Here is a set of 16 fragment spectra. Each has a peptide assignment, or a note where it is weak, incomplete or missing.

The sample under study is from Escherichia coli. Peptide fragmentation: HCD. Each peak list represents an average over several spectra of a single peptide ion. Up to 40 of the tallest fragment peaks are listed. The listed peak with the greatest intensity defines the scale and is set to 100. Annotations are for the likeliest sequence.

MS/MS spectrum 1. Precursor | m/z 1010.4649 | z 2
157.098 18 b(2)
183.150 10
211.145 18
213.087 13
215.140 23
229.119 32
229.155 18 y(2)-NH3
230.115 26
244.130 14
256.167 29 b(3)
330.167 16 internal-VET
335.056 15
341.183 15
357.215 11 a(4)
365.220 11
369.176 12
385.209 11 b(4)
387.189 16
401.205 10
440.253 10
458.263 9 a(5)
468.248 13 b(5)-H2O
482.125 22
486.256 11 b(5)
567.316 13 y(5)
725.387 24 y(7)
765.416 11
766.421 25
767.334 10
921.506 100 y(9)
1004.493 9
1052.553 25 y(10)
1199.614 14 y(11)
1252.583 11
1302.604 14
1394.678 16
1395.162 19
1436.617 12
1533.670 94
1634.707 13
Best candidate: GVVETP(ox)C(cys)FMPVGTYGTVK, more likely than not or GVVETPC(cys)FM(ox)PVGTYGTVK, less likely
Protein: Queuine tRNA-ribosyltransferase (tgt, P0A847)

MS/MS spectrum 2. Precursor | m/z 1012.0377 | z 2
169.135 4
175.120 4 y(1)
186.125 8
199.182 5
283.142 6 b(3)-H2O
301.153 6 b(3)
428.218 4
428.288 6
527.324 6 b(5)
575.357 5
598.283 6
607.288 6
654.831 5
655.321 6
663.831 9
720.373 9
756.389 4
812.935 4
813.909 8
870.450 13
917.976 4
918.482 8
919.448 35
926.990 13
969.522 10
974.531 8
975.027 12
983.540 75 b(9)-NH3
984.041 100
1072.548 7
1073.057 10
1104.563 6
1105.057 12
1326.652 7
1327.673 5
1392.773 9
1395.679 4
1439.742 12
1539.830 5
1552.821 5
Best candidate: DKGLILLSC(cam)GPYY(ac)NVLR, about even

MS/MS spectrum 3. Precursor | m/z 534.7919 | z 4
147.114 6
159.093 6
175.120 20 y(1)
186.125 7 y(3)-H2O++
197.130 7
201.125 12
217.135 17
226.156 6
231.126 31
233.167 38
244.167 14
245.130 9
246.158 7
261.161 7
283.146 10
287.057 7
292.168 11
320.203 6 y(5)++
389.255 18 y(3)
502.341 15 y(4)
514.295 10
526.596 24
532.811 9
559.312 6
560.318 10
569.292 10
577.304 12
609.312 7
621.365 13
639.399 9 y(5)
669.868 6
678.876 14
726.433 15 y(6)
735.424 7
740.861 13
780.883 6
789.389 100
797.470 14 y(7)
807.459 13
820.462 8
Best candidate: MKLFYKPGACSLASHITLR, highly likely
Theoretical neutral mass: 2135.1384 Da; Protein: Glutathione S-transferase GstA (gstA, P0A9D2)

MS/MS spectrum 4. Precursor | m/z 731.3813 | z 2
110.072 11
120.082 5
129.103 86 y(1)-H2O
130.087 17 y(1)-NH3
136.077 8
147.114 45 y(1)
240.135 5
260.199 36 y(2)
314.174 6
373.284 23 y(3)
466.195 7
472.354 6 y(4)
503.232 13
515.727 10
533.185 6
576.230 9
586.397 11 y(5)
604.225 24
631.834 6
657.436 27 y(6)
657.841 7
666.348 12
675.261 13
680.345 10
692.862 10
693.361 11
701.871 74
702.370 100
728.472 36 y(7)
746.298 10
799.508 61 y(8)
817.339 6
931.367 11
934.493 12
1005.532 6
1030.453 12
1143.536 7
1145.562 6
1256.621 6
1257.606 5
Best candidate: AC(cam)KEACAAANVLLK, almost certain
Theoretical neutral mass: 1460.7480 Da; Protein: Deoxyribose-phosphate aldolase (deoC, P0A6L0)

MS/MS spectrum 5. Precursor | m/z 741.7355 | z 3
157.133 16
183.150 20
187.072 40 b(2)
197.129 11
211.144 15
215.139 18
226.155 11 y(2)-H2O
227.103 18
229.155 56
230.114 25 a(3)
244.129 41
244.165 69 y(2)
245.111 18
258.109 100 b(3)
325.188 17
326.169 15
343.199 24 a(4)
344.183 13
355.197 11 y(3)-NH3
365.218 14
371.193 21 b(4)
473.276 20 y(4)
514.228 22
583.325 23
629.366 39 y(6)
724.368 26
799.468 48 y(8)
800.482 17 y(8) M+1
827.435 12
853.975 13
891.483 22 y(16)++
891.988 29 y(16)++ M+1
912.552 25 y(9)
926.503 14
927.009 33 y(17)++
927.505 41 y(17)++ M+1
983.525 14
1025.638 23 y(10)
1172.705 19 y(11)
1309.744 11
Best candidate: ADALAG(ox)WVNHFLLGLGVTQPK, almost certain
Theoretical neutral mass: 2222.1848 Da; Protein: UPF0149 protein YgfB (ygfB, P0A8C4)

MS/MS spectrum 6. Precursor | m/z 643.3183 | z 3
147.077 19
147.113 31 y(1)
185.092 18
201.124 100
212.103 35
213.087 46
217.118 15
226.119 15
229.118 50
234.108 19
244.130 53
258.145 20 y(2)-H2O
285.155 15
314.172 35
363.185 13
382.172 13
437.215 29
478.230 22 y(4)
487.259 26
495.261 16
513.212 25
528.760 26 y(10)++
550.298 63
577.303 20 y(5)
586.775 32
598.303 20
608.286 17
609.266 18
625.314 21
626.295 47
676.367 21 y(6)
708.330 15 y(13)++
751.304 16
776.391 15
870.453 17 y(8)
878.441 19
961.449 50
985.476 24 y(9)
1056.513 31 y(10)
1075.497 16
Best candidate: YIHVMDLADGHVVAMEK, almost certain
Theoretical neutral mass: 1926.9332 Da; Protein: UDP-glucose 4-epimerase (galE, P09147)

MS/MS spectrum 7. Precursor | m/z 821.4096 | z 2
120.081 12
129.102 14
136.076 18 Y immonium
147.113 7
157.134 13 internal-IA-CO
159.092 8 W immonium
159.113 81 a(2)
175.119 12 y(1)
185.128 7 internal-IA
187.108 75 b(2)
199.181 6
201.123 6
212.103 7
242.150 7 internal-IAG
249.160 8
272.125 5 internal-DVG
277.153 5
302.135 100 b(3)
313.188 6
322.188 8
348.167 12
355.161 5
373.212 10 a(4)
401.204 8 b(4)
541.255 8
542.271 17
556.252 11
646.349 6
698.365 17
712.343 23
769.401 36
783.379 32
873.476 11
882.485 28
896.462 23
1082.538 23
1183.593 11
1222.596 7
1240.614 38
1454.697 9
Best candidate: SVDVGTWIAGVGY(hex)R, highly likely
Theoretical neutral mass: 1640.8046 Da; Protein: Outer membrane protein X (ompX, P0A917)

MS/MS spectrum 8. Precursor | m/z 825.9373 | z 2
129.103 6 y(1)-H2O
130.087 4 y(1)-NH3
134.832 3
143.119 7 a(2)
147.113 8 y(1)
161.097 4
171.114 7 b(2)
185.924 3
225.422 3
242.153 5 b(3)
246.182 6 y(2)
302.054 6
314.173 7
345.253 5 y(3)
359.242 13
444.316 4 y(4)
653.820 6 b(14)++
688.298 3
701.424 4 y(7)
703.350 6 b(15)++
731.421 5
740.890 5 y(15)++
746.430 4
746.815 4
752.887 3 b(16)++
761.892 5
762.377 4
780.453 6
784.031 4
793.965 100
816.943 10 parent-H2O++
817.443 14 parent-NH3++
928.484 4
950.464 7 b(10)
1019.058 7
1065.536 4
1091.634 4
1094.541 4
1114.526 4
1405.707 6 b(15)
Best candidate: AVAEGASKVDGAEVVVK with a sodium ion in place of a proton (+21.982 Da); the site is not settled, highly likely
Protein: NAD(P)H dehydrogenase (quinone) (wrbA, P0A8G6)

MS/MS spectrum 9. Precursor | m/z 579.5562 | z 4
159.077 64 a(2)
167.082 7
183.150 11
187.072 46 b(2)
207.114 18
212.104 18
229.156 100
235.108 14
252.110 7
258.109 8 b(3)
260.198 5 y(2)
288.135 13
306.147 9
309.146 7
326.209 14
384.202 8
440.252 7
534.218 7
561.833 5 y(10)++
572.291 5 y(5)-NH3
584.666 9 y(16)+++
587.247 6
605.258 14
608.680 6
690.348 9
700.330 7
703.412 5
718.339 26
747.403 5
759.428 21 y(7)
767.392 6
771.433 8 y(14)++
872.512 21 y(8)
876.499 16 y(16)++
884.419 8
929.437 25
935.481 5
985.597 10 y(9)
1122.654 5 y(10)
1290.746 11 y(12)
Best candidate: DAASF(deam)APLHNPAHLIGIEEALK, highly likely
Theoretical neutral mass: 2314.1957 Da; Protein: Acetate kinase (ackA, P0A6A3)

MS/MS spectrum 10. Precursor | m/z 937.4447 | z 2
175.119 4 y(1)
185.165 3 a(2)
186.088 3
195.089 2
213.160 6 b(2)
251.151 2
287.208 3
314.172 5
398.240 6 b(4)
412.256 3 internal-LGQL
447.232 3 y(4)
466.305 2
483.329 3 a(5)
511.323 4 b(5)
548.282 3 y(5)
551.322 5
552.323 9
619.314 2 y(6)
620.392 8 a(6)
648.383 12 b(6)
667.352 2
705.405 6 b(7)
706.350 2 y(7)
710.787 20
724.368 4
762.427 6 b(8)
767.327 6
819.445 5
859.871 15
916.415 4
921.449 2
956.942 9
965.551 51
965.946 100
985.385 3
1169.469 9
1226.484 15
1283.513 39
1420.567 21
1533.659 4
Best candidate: VLGQLHGGPSSC(diox)SATGTNR, almost certain
Theoretical neutral mass: 1872.8748 Da

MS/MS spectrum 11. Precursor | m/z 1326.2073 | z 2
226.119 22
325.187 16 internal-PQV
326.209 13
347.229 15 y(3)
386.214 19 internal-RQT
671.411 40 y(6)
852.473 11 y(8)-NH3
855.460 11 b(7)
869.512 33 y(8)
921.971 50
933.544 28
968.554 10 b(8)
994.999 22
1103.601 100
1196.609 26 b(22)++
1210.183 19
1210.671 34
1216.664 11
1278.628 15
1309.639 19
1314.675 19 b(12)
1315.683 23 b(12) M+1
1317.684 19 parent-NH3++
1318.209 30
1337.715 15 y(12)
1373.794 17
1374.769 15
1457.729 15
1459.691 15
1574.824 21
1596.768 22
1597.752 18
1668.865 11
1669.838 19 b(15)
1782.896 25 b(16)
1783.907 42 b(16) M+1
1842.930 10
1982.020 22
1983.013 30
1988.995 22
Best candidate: VRQTIQELGGTMPEELPTPQVSIK, highly likely
Theoretical neutral mass: 2650.4000 Da; Protein: DNA damage-inducible protein D (dinD, P23840)

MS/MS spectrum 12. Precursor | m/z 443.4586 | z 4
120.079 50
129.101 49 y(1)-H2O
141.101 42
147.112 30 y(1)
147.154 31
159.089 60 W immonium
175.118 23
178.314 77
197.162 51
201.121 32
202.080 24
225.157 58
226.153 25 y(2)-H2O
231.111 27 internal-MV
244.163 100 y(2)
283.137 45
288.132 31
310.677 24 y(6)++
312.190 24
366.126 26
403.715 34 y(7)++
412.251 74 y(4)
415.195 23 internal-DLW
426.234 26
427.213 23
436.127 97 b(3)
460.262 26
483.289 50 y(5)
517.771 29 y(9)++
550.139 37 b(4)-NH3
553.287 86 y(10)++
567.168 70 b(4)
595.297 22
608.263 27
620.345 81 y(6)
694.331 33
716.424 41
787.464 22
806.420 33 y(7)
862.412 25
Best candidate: C(cys)VNMVADLWHAPAPK, almost certain
Theoretical neutral mass: 1769.8052 Da

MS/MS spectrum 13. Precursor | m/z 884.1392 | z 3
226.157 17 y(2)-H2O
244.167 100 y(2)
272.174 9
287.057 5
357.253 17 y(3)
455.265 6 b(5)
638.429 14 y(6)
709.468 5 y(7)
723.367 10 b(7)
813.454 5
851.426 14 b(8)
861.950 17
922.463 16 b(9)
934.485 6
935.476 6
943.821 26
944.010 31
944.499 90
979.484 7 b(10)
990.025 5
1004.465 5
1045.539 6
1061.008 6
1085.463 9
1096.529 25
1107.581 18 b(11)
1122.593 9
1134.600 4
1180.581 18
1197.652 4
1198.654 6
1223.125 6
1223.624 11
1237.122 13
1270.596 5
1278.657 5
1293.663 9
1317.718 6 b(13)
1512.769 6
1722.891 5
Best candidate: ALAQAMHQAGKPLGFM(ox)C(cam)IAPAILPK, highly likely
Theoretical neutral mass: 2649.3957 Da

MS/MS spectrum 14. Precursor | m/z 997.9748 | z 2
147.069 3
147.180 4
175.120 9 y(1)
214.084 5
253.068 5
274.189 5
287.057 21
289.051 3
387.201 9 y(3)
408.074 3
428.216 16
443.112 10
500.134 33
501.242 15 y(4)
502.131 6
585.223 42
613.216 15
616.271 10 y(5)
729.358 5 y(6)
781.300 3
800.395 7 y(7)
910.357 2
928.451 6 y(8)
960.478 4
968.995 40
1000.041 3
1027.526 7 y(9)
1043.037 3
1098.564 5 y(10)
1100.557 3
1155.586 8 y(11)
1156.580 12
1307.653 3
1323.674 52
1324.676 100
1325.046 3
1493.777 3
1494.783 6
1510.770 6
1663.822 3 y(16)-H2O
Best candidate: (bio)-SC(cam)GLPVGAVQAIDNPDR, almost certain
Theoretical neutral mass: 1993.9350 Da

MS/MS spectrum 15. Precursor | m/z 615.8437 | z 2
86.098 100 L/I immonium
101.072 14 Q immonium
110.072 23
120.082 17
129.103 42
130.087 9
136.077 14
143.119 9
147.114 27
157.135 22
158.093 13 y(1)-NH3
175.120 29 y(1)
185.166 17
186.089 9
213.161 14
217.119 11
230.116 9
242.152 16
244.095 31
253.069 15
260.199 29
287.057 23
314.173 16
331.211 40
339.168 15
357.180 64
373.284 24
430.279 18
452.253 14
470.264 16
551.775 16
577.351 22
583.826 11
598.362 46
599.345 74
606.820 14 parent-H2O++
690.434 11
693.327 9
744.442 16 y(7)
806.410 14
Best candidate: ASGTGLGLALSQR, about even or IVYEHDLTLK, less likely

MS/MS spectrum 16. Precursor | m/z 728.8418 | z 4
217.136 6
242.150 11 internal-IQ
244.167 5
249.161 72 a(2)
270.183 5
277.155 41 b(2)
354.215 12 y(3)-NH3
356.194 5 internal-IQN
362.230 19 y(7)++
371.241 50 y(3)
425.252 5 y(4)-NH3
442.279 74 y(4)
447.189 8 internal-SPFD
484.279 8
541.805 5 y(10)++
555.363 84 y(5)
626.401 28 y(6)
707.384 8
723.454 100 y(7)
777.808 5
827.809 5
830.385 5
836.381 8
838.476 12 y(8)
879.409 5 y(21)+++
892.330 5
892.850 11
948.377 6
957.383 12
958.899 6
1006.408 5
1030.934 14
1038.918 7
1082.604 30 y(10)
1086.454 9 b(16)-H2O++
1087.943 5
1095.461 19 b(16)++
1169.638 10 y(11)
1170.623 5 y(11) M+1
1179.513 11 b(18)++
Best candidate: IYIQNVDHC(gsh)NTHSPFDPAIAPVR, highly likely
Theoretical neutral mass: 2911.3381 Da; Protein: Ribonucleoside-diphosphate reductase 1 subunit alpha (nrdA, P00452)